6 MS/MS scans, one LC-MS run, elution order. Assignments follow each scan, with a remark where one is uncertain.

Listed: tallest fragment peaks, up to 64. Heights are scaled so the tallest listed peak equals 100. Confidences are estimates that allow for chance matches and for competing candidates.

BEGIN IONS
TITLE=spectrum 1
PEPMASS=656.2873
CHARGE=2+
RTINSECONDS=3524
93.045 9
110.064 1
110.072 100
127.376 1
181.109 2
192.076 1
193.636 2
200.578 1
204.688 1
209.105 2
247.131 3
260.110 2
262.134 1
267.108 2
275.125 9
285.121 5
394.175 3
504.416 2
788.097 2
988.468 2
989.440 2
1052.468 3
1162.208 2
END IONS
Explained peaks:
y(10)	1052.468
b(2)	260.110
y(10)-64	988.468
Potential peptides:
#1 MQAM[Oxidation]DTATNNAK - tentative

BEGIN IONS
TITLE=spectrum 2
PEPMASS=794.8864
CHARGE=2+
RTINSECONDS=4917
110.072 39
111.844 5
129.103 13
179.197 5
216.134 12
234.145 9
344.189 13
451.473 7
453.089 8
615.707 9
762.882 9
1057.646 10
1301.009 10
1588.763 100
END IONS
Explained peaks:
y(2)	234.145
b(2)	216.134
b(3)	344.189
y(1)-18	129.103
precursor-64(2+)	762.882
precursor	1588.763
Imm-H	110.072
Potential peptides:
#1 SKQEALM[Oxidation]HADEVSK - tentative

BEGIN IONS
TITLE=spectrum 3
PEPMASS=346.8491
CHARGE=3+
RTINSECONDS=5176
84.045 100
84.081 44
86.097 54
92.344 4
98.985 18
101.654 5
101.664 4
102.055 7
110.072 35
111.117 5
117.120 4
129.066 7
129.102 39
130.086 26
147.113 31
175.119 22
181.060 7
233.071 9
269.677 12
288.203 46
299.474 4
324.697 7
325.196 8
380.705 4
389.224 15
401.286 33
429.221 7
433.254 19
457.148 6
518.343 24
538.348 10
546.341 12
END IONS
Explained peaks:
y(1)	175.119
y(2)	288.203
y(3)	401.286
y(4)	538.348
y(4)(2+)	269.677
y(5)-17(2+)	325.196
y(6)-18(2+)	389.224
a(1)	102.055
Imm-E-18	84.045
Imm-L/I	86.097
Imm-H	110.072
Potential peptides:
#1 ENEQHILR - good
Mass error: +0.1 ppm
Backbone bonds with an ion: 4 of 7
Order taken from the database: E1-Q4

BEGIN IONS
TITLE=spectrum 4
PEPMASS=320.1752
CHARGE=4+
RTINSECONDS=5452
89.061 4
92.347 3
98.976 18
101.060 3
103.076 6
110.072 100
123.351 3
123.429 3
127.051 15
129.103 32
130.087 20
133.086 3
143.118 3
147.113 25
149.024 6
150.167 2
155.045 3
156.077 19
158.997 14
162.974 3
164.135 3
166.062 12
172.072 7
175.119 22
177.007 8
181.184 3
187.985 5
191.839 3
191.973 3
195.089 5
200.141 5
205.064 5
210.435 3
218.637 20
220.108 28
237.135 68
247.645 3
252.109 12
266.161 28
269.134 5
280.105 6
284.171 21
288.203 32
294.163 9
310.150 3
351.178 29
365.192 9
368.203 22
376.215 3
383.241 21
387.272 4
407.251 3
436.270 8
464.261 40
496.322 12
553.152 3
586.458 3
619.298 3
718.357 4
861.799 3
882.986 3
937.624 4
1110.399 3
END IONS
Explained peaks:
y(1)	147.113
y(2)	284.171
y(3)	383.241
y(4)	496.322
b(2)	237.135
b(4)	351.178
b(5)	464.261
y(1)-18	129.103
y(1)-17	130.087
a(3)	266.161
a(5)	436.270
int GN	172.072
int HG	195.089
int M[Oxidation]G	205.064
int HGG	252.109
int HGGI	365.192
Imm-H	110.072
Potential peptides:
#1 VHGGIM[Oxidation]GNIVHK - firm
Mass error: +0.5 ppm
Backbone bonds with an ion: 7 of 11
Order taken from the database: V1-H2, M6-N8

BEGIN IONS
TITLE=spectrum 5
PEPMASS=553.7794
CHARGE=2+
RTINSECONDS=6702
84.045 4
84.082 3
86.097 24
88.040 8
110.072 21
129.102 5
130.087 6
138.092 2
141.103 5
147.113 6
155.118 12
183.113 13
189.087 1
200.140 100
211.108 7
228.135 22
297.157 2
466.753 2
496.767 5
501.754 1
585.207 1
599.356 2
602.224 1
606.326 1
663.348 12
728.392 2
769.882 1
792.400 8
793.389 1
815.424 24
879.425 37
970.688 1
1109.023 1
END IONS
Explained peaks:
y(1)	147.113
y(5)	606.326
y(6)	663.348
y(7)	792.400
y(8)	879.425
b(2)	228.135
y(1)-18	129.102
y(1)-17	130.087
y(6)-64	599.356
y(7)-64	728.392
y(8)-64	815.424
b(2)-17	211.108
b(3)-18	297.157
a(2)	200.140
Imm-E-18	84.045
Imm-K-17	84.082
Imm-L/I	86.097
Potential peptides:
#1 NLSEGM[Oxidation]QALK - firm
Mass error: +0.4 ppm
Backbone bonds with an ion: 5 of 9
Order taken from the database: N1-L2, M6-L9

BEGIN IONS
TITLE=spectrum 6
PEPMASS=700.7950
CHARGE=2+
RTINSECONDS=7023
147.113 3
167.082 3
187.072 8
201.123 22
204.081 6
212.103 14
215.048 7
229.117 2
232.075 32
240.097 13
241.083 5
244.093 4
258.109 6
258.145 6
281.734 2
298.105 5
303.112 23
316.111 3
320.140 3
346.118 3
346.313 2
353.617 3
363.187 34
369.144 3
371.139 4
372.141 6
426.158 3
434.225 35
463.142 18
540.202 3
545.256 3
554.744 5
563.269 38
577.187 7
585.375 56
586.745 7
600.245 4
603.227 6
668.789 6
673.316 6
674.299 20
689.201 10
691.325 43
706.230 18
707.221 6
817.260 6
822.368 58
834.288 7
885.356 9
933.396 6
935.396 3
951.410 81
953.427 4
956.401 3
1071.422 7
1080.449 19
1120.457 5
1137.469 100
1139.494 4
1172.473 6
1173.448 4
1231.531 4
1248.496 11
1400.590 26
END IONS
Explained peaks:
y(1)	147.113
y(7)	885.356
y(8)	956.401
y(9)	1071.422
y(10)	1172.473
y(10)(2+)	586.745
b(2)	229.117
y(10)-64(2+)	554.744
a(2)	201.123
precursor	1400.590
Potential peptides:
#1 DLTDAGMM[Oxidation]DC[Carbamidomethyl]KK - tentative
#2 DLTDAGM[Oxidation]MDC[Carbamidomethyl]KK - speculative
Positional isomers that this scan does not fully resolve.

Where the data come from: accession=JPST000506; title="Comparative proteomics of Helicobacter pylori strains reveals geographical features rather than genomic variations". Experimental condition: organism: Helicobacter pylori. Cleavage enzyme: trypsin.